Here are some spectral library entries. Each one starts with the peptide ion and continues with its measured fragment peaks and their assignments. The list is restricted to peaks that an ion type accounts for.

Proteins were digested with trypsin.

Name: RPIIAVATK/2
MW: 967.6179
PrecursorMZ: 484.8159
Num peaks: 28
112.087 9 imm(R-NH3)
129.102 100 y1-H2O
130.086 51 y1-NH3
143.118 9 int(AV-CO)
147.112 77 y1
157.133 6 int(IA-CO)
171.112 8 int(AV)
173.092 7 int(AT)
185.128 6 int(IA)
201.123 10 y4-NH3++
230.150 18 y2-H2O
248.160 56 y2
276.186 7 b5++
301.186 6 y3-H2O
319.197 18 y3
325.721 9 b6++
475.809 18 prec-H2O++
480.329 9 b4
523.371 7 a5
551.365 54 b5
622.438 27 a6
650.433 74 b6
693.475 48 a7
721.471 92 b7
794.525 30 a8
804.508 14 b8-H2O
812.524 8 y8
822.519 37 b8
Match confidence: 99%

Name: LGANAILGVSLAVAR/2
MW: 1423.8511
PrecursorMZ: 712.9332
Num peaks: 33
143.117 6 a2
158.092 5 y1-NH3
171.112 13 b2
173.128 4 int(SL-CO)
175.119 18 y1
183.112 4 int(SL-H2O)
186.087 8 int(AN)
187.107 4 int(VS)
199.180 8 int(IL-CO)
201.123 7 int(SL)
227.175 6 int(IL)
242.149 9 b3
243.108 5 int(GAN)
257.124 5 int(ANA)
299.170 8 int(NAI)
314.145 12 int(GANA)
339.165 7 b4-NH3
356.193 7 b4
399.235 7 y4-NH3
410.202 18 b5-NH3
416.259 5 y4
427.228 20 b5
512.319 7 y5-NH3
523.287 7 b6-NH3
529.344 4 y5
540.312 6 b6
616.376 18 y6
715.445 11 y7
772.466 88 y8
885.550 100 y9
998.633 39 y10
1069.671 13 y11
1183.714 4 y12
Match confidence: 99%

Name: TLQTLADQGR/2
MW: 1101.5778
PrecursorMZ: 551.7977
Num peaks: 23
101.071 30 imm(Q)
157.133 6 int(LA-CO)
158.092 8 y1-NH3
175.118 41 y1
185.128 5 int(LA)
187.144 100 a2
197.128 8 b2-H2O
212.102 11 int(QT-H2O)
215.138 24 b2
230.113 7 int(QT)
232.140 8 y2
242.149 7 int(LQ)
325.185 6 b3-H2O
343.197 5 b3
360.198 42 y3
435.723 25 y8-H2O++
475.224 20 y4
546.261 46 y5
659.343 31 y6
760.393 60 y7
870.440 12 y8-H2O
871.425 23 y8-NH3
888.451 38 y8
Match confidence: 99%